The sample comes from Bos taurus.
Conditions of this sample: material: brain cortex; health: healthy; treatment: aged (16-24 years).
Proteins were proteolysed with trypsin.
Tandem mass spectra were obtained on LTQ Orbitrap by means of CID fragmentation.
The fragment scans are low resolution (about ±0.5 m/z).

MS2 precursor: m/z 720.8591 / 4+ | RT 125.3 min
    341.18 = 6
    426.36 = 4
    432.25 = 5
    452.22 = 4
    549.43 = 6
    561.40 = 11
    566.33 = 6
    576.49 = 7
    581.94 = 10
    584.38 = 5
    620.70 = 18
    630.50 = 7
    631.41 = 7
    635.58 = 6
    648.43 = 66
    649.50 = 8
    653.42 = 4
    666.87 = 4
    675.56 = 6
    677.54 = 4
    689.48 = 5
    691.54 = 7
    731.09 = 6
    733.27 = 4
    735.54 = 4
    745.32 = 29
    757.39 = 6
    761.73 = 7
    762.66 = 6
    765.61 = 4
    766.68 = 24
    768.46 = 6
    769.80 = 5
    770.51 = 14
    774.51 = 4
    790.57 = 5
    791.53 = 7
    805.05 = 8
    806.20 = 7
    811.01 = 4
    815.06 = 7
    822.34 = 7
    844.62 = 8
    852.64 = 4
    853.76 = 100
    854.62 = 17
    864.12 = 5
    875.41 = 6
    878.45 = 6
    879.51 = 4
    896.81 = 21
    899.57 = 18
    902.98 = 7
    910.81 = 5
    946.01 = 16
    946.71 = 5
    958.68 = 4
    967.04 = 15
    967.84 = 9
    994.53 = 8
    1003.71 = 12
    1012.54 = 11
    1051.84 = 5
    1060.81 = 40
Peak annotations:
mz,ion
432.25,y3
561.40,y4
648.43,y5
875.41,y7
731.09,b12²⁺
766.68,b13²⁺
815.06,b14²⁺
896.81,b15²⁺
946.01,b16²⁺
1003.71,b17²⁺
1060.81,b18²⁺
745.32,b19³⁺
649.50,y5 13C
What it could be:
- ILKDHLFEESTFAPYVDNISEEQR, very high, 99%
Modified residues: none
Chemical formula: C129H194N32O43
Calculated mass: 2879.3978 Da
Precursor error: +3.3 ppm
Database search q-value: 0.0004
Source protein: Reticulon (RTN1, E1BP30)
Position in protein: 249-272
Taxon: Bos taurus
Neutral mass: 2879.407 Da